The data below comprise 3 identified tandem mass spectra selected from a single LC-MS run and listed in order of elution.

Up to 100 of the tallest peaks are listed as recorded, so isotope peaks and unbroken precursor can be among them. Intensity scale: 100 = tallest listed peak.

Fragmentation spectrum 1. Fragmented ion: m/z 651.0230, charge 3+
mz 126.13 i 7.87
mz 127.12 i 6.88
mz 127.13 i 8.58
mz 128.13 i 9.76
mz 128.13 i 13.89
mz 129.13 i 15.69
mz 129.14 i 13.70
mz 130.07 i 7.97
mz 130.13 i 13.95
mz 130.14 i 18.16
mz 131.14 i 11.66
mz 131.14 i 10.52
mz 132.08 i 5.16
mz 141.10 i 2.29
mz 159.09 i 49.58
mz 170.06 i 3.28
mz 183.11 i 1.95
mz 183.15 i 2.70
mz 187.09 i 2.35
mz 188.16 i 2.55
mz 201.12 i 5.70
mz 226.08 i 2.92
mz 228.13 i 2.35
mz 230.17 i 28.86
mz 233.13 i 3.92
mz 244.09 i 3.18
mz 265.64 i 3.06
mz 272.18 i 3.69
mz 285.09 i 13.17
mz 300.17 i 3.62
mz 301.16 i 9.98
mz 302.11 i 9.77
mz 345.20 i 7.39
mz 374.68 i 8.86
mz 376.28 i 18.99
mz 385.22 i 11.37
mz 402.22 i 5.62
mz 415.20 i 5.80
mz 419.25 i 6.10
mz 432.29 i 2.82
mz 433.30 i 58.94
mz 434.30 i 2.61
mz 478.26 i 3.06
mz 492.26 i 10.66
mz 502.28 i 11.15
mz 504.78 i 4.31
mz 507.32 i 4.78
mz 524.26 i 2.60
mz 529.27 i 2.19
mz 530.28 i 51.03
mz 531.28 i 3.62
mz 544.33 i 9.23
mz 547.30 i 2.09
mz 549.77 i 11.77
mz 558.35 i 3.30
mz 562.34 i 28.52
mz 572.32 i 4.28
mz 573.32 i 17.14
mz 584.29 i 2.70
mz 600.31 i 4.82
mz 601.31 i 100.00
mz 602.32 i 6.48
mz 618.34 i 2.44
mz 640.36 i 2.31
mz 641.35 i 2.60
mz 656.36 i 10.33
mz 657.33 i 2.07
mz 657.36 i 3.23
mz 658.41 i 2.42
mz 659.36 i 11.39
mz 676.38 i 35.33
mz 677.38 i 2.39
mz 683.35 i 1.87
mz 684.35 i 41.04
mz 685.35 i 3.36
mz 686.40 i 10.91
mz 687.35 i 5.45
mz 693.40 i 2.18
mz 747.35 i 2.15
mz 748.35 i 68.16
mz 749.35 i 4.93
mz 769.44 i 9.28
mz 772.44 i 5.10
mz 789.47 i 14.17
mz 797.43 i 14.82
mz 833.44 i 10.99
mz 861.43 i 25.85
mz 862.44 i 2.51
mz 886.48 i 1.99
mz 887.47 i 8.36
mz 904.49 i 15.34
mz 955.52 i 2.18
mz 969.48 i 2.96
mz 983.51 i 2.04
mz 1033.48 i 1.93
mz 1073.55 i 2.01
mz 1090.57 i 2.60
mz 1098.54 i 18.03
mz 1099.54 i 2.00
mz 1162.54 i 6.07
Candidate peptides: {"[TMT6plex]-VAGTQPITC[Carbamidomethyl]TWMK[TMT6plex]": "90%"}
Intensity explained: 23%
Bond coverage: 5 of 12
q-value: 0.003
Residues whose order the peaks leave open: V1-T4, P6-T10
Peak labels: 126.13 -> reporter | 127.12 -> reporter | 127.13 -> reporter | 128.13 -> reporter | 128.13 -> reporter | 129.13 -> reporter | 129.14 -> reporter | 130.13 -> reporter | 130.14 -> reporter | 131.14 -> reporter | 131.14 -> reporter | 159.09 -> Imm-W | 230.17 -> tag ion | 376.28 -> y(1) | 507.32 -> y(2) | 558.35 -> b(4) | 658.41 -> a(5) | 686.40 -> b(5) | 693.40 -> y(3)
Probably co-isolated: [TMT6plex]-DGQAM[Oxidation]LWDLNEGK[TMT6plex], charge 3, m/z 651.01; its peaks: 402.22 -> b(2) | 433.30 -> y(2) | 530.28 -> b(3) | 562.34 -> y(3) | 601.31 -> b(4) | 676.38 -> y(4) | 748.35 -> b(5) | 789.47 -> y(5) | 861.43 -> b(6) | 904.49 -> y(6) | 1090.57 -> y(7) | 1162.54 -> b(8)

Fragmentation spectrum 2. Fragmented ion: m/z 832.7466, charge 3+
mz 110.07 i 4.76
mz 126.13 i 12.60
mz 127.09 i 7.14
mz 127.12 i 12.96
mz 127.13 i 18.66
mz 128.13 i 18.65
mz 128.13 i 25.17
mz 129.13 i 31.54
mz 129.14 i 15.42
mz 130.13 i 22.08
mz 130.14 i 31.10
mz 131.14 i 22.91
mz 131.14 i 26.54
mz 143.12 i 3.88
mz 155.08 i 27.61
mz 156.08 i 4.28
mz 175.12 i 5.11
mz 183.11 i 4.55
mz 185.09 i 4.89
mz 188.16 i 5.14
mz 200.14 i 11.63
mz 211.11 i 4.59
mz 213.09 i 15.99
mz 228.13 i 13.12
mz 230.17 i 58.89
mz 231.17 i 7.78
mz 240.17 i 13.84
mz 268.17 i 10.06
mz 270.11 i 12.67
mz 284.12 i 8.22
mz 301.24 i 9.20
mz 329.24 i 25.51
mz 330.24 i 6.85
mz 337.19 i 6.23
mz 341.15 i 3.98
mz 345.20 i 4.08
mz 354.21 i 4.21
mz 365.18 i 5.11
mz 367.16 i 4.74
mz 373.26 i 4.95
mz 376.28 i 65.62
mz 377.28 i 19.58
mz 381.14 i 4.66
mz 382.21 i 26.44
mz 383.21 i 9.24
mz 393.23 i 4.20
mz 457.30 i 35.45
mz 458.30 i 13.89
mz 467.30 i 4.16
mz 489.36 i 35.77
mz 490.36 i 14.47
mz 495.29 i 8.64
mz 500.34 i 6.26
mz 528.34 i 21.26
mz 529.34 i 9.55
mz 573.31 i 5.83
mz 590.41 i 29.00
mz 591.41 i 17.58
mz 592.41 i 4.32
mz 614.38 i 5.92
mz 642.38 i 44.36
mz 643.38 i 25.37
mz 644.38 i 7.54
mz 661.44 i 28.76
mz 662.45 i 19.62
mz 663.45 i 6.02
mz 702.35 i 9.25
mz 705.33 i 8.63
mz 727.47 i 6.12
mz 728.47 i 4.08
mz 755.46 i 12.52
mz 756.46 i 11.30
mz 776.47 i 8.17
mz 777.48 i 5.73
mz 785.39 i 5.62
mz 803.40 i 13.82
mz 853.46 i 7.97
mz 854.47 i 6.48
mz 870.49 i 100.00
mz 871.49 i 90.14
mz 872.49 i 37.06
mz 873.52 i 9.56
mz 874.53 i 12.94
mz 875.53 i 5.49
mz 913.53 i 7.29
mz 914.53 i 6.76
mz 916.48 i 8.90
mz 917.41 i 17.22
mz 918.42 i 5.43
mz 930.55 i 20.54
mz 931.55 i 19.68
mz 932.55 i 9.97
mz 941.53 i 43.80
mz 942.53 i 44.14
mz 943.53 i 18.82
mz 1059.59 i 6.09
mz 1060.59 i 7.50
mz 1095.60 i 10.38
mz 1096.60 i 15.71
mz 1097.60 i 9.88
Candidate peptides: {"[TMT6plex]-DVEETLLQVAHDPDC[Carbamidomethyl]GDVVR": "90%"}
Intensity explained: 25%
Bond coverage: 9 of 19
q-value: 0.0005
Residues whose order the peaks leave open: V2-E3, L7-D12, P13-D14, C15-D17
Peak labels: 110.07 -> Imm-H | 126.13 -> reporter | 127.12 -> reporter | 127.13 -> reporter | 128.13 -> reporter | 128.13 -> reporter | 129.13 -> reporter | 129.14 -> reporter | 130.13 -> reporter | 130.14 -> reporter | 131.14 -> reporter | 131.14 -> reporter | 175.12 -> y(1) | 230.17 -> tag ion | 231.17 -> tag ion M+1 | 345.20 -> b(1) | 373.26 -> y(3) | 573.31 -> b(3) | 702.35 -> b(4) | 705.33 -> y(6) | 785.39 -> b(5)-H2O | 803.40 -> b(5) | 916.48 -> b(6) | 917.41 -> y(8) | 918.42 -> y(8) M+1
Probably co-isolated: [TMT6plex]-VQANLDAPGINLEGPDATIK[TMT6plex], charge 3, m/z 832.14; its peaks: 376.28 -> y(1) | 457.30 -> b(2) | 489.36 -> y(2) | 528.34 -> b(3) | 590.41 -> y(3) | 642.38 -> b(4) | 661.44 -> y(4) | 755.46 -> b(5) | 776.47 -> y(5) | 870.49 -> b(6) | 873.52 -> y(6) | 930.55 -> y(7) | 941.53 -> b(7) | 1059.59 -> y(8) | 1095.60 -> b(9)

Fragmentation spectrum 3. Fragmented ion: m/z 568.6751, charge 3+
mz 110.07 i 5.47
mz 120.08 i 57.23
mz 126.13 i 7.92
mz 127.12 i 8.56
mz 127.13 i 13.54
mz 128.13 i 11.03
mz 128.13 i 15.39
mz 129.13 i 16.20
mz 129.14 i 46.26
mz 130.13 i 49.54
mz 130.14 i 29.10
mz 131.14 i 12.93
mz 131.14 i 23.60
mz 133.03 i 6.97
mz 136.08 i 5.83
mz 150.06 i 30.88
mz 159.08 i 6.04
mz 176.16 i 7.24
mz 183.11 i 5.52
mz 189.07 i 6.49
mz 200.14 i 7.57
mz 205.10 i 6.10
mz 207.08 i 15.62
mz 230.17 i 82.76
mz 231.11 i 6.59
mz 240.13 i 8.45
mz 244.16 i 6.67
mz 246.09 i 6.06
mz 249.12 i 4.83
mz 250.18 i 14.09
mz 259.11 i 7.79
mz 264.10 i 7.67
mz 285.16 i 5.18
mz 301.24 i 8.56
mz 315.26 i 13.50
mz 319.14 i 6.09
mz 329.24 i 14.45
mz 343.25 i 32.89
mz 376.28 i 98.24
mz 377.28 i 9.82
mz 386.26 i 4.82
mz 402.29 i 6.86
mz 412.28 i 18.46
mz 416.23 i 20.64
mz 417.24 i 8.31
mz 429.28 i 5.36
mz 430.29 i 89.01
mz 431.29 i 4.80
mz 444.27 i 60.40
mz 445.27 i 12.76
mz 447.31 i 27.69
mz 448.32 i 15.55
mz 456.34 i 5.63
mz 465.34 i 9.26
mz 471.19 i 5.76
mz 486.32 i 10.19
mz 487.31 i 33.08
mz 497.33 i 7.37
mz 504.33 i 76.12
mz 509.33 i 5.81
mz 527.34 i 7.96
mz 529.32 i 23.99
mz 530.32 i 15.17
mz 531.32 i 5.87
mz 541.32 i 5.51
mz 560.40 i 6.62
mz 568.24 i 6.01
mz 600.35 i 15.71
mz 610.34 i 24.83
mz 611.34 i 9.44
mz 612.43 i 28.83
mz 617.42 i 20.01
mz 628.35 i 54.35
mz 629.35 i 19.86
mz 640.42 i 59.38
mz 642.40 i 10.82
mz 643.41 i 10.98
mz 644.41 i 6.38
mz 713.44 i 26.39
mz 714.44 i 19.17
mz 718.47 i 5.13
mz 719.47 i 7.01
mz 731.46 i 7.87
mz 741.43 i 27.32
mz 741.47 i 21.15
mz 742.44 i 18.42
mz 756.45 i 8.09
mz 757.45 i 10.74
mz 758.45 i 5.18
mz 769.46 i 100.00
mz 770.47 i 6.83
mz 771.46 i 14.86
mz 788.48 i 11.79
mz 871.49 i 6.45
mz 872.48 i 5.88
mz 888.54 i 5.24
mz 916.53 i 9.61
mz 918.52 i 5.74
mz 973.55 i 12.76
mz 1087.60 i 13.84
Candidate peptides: {"[TMT6plex]-LSPIEFGNLQK[TMT6plex]": "99%"}
Intensity explained: 61%
Bond coverage: 10 of 10
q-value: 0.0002
Residues whose order the peaks leave open: none
Peak labels: 120.08 -> Imm-F | 126.13 -> reporter | 127.12 -> reporter | 127.13 -> reporter | 128.13 -> reporter | 128.13 -> reporter | 129.13 -> reporter | 129.14 -> reporter | 130.13 -> reporter | 130.14 -> reporter | 131.14 -> reporter | 131.14 -> reporter | 205.10 -> int. FG | 230.17 -> tag ion | 244.16 -> y(2)-NH3^2+ | 285.16 -> int. GNL | 315.26 -> a(1) | 319.14 -> int. FGN | 343.25 -> b(1) | 376.28 -> y(1) | 377.28 -> y(1) M+1 | 402.29 -> a(2) | 412.28 -> b(2)-H2O | 430.29 -> b(2) | 431.29 -> b(2) M+1 | 486.32 -> y(2)-H2O | 487.31 -> y(2)-NH3 | 504.33 -> y(2) | 509.33 -> b(3)-H2O | 527.34 -> b(3) | 612.43 -> a(4) | 617.42 -> y(3) | 640.42 -> b(4) | 731.46 -> y(4) | 741.47 -> a(5) | 769.46 -> b(5) | 770.47 -> b(5) M+1 | 771.46 -> y(5)-NH3 | 788.48 -> y(5) | 888.54 -> a(6) | 916.53 -> b(6) | 918.52 -> y(6)-NH3 | 973.55 -> b(7) | 1087.60 -> b(8)
Probably co-isolated: [TMT6plex]-ADLINNLGTIAK[TMT6plex], charge 3, m/z 567.68; its peaks: 416.23 -> b(2) | 447.31 -> y(2) | 529.32 -> b(3) | 560.40 -> y(3) | 642.40 -> b(4) | 718.47 -> y(5) | 756.45 -> b(5)

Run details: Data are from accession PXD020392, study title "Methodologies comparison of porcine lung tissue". The sample material stems from Sus scrofa domesticus. Recorded for this sample: material: lung tissue; tmt mix: control and hydrogen sulfide inhalation lung samples; fraction: fraction 4. The digest was prepared with trypsin. Instrument and fragmentation method: Orbitrap Fusion Lumos, HCD.